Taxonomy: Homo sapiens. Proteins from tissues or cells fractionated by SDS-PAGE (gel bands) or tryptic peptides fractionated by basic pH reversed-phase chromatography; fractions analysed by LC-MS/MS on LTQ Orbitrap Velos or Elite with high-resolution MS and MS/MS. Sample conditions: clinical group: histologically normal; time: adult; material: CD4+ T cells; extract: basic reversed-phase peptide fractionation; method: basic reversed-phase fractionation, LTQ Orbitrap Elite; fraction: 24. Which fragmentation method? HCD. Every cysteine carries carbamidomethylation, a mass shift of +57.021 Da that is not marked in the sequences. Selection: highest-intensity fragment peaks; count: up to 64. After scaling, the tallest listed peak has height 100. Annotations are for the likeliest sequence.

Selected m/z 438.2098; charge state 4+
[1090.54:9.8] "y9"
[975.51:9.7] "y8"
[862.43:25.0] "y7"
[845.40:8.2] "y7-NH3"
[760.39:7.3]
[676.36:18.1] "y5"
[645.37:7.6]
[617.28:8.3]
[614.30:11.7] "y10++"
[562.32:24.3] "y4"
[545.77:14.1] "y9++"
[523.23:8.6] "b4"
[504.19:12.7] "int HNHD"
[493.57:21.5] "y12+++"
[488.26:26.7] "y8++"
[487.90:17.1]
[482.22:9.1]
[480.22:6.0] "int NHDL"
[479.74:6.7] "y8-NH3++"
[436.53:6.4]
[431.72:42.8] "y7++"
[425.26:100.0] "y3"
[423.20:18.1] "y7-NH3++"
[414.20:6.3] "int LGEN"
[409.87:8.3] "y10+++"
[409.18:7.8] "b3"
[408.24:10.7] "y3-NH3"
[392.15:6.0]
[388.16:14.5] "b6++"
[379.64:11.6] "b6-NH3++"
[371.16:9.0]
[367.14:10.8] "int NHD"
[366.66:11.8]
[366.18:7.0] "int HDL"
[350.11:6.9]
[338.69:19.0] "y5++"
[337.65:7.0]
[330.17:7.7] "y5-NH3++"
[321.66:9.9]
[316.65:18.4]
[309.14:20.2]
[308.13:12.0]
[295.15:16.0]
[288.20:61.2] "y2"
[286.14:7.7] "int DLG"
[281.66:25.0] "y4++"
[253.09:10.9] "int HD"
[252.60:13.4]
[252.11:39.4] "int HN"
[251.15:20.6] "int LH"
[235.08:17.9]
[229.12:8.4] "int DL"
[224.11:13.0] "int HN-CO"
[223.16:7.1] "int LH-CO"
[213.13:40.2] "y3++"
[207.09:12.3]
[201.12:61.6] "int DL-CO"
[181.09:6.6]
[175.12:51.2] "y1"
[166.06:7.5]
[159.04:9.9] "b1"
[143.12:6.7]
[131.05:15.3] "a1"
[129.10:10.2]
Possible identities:
1. [Carbamyl]-DLHNHDLGENHHLR (prob. 99%)
Chemical formula: C72H108N28O24; Calculated monoisotopic mass: 1748.8091 Da; Intensity explained: 77%; Backbone bonds with an ion: 12 of 13; Organism: Homo sapiens; Observed mass: 1748.810 Da; Residues the ladder does not order: G8-E9